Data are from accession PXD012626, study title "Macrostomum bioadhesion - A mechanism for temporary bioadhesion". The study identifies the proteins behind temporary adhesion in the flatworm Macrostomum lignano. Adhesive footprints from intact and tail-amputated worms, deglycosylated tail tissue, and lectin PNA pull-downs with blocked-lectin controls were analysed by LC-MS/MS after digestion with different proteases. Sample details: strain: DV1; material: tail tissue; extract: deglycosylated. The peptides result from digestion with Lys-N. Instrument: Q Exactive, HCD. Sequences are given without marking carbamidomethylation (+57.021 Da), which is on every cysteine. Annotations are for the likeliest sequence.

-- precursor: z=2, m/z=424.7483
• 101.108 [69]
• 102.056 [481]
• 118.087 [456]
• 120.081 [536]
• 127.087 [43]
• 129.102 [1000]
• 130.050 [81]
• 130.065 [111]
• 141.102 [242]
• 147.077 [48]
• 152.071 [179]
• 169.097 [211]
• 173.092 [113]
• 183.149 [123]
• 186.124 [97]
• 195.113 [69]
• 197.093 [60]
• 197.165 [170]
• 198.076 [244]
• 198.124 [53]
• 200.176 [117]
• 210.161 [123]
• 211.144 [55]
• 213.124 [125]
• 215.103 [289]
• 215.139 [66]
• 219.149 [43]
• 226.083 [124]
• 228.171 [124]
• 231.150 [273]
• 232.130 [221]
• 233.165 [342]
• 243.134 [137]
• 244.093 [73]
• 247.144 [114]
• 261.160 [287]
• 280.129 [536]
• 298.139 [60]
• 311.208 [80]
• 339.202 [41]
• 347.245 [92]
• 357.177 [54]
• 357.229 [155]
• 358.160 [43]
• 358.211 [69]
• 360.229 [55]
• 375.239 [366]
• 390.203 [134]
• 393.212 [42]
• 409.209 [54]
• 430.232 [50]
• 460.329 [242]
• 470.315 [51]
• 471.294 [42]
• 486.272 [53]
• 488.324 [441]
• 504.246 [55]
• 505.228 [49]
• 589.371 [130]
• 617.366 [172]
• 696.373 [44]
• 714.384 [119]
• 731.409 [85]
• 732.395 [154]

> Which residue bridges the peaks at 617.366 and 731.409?
The match is asparagine (N): gap 114.043, residue mass 114.043.

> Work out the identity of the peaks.
118.087 is y1 | 232.130 is y2 | 228.171 is b2 | 375.239 is b3 | 488.324 is b4 | 617.366 is b5 | 731.409 is b6 | 215.103 is y2-NH3 | 210.161 is b2-H2O | 211.144 is b2-NH3 | 357.229 is b3-H2O | 358.211 is b3-NH3 | 470.315 is b4-H2O | 471.294 is b4-NH3 | 714.384 is b6-NH3 | 101.108 is a1 | 200.176 is a2 | 347.245 is a3 | 460.329 is a4 | 589.371 is a5 | 357.177 is int LEN | 360.229 is int VFL | 390.203 is int FLE | 504.246 is int FLEN | 102.056 is imm. E | 120.081 is imm. F

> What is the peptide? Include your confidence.
KVFLENV, near certain

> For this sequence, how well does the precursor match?
With a calculated m/z of 424.7475, the error comes to +2.0 ppm.